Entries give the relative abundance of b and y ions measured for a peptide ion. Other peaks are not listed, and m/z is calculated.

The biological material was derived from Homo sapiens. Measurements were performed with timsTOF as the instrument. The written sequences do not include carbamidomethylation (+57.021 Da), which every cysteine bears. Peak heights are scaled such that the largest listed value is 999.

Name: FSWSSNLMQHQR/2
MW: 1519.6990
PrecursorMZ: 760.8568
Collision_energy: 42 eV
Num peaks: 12
303.178 451 y2
421.187 999 b3
440.236 825 y3
508.219 554 b4
568.295 309 y4
699.336 155 y5
709.294 239 b6
812.420 464 y6
822.378 438 b7
926.463 335 y7
1013.495 541 y8
1100.527 490 y9

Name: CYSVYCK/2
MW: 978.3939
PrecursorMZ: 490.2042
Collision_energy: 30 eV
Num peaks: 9
307.143 999 y2
324.101 548 b2
411.133 427 b3
470.207 541 y3
510.202 620 b4
569.275 271 y4
656.307 572 y5
819.371 132 y6
833.296 289 b6

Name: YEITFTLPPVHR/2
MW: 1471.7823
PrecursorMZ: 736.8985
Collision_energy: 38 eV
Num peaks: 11
293.113 226 b2
406.197 283 b3
411.246 274 y3
507.245 204 b4
508.299 283 y4
605.352 999 y5
654.313 165 b5
718.436 302 y6
819.484 356 y7
966.552 143 y8
1067.600 162 y9